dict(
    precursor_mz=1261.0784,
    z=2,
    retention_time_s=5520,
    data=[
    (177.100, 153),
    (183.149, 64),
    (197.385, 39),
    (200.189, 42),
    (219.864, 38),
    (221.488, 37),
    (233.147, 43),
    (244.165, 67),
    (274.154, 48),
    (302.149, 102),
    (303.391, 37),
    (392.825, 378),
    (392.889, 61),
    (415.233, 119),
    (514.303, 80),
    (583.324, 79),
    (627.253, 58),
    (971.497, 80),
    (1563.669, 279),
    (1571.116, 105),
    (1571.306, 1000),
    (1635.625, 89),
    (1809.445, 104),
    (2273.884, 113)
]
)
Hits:
* (+57.02)-FPIVSIEDPFDQDDWETWPK, 35%
* another sequence or form, 65%
Neutral mass: 2520.142 Da
What each peak is:
244.165 → y2
1563.669 → y12
302.149 → b2
415.233 → b3
514.303 → b4
583.324 → b5-18
177.100 → a1
274.154 → a2

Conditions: Organism of origin: Schistosoma mansoni. Experimental condition: material: esophageal fragment of adult worm; time: adult, 45 days after mouse infection. The protease used was trypsin. Instrument of acquisition: Q Exactive HF.